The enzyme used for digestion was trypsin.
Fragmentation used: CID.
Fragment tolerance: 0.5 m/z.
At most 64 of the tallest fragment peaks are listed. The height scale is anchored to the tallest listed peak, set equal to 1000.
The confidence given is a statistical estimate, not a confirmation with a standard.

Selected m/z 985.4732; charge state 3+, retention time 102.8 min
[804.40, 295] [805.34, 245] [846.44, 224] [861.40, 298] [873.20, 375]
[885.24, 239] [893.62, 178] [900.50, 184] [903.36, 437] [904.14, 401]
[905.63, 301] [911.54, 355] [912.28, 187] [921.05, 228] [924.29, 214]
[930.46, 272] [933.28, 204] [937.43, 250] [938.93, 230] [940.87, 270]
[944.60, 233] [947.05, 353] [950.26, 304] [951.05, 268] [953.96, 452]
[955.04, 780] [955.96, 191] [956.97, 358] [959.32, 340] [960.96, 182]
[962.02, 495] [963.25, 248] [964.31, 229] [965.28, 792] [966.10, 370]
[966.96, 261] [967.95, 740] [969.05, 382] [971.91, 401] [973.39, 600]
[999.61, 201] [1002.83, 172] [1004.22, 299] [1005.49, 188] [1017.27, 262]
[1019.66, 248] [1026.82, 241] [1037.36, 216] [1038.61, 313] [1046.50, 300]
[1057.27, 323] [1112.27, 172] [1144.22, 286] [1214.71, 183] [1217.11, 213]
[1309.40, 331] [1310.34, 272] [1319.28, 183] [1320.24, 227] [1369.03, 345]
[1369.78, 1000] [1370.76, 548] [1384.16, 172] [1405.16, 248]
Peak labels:
846.44 y_8
903.36 y_9
804.40 b_13++
911.54 b_15++
1026.82 b_17++
1369.03 b_24++
Plausible peptides:
1. (cam)-FDPTQFQDC(cam)IIQGLTETGTDLEAVAK 35%